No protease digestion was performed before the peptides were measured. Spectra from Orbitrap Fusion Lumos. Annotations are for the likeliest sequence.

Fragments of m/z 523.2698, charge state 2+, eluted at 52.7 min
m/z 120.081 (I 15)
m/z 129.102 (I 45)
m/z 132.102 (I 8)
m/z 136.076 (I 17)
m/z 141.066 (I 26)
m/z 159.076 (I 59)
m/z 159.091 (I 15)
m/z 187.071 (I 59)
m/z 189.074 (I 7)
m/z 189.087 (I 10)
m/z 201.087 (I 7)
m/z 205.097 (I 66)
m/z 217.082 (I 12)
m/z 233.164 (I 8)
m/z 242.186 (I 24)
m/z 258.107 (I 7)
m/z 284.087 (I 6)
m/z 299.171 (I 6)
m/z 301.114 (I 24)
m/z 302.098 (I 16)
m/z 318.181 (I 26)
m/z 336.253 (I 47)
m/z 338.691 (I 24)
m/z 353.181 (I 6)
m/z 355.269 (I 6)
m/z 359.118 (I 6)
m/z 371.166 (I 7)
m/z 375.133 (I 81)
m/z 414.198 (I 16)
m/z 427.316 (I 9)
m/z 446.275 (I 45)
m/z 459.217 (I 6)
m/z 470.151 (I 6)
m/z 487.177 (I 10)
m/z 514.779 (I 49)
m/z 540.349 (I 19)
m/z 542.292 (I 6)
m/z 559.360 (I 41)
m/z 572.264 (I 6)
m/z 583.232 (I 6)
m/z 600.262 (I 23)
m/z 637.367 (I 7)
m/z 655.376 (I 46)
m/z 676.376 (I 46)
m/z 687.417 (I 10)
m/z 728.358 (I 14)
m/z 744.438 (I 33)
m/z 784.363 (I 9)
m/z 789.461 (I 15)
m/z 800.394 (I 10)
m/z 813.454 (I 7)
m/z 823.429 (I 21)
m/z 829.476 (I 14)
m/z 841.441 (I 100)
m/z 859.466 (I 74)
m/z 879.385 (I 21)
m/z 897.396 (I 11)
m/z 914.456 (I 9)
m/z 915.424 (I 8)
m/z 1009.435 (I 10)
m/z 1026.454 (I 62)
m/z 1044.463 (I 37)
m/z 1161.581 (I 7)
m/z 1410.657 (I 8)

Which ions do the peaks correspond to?
a2 159.08; imm(W) 159.09; b2 187.07; y1 205.10; IK internal 242.19; b3-H2O 284.09; GQI internal 299.17; DGQ internal 301.11; b3 302.10; y2 318.18; IKI internal 355.27; b4 359.12; DGQI internal 414.20; y3 446.28; b5-NH3 470.15; b5 487.18; y4 559.36; a6 572.26; b6-NH3 583.23; b6 600.26; y5 687.42; b7 728.36; y6 744.44; b8-H2O 823.43; b8 841.44; y7 859.47

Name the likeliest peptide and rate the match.
#1 GEDGQIKIW	very high

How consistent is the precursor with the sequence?
Against the calculated m/z of 523.2693, the error is +1.0 ppm.